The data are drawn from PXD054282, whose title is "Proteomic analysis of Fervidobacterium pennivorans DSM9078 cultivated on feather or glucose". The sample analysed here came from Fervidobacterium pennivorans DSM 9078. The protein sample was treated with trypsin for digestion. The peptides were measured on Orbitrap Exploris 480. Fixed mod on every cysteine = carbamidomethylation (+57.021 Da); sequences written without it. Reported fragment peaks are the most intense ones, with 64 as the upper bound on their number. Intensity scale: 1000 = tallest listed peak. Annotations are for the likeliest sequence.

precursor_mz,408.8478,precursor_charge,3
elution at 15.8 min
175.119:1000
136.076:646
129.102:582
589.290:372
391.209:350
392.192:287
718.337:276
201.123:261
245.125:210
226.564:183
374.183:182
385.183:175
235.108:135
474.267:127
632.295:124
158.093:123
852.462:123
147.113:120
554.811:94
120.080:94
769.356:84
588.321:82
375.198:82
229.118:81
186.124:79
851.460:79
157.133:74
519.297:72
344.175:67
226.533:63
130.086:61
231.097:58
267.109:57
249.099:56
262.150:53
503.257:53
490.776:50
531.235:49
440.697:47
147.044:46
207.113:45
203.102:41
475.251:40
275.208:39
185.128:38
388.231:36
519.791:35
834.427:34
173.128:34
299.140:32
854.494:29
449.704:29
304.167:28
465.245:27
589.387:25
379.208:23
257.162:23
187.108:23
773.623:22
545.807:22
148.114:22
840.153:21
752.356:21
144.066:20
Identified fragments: 175.12 is y1, 388.23 is y3, 503.26 is y4, 632.30 is y5, 769.36 is y6, 385.18 is y6^2+, 449.70 is y7^2+, 531.24 is y8^2+, 158.09 is y1-NH3, 257.16 is y2-NH3, 440.70 is y7-H2O^2+, 299.14 is a2, 136.08 is Y immonium
Call: YYEHEDNVR (confident, 99%)
Error: +0.7 ppm; Matched intensity: 32%; Bond coverage: 7 of 8; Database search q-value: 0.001; Precursor neutral mass: 1223.522 Da; Residues whose order the peaks leave open: N7-V8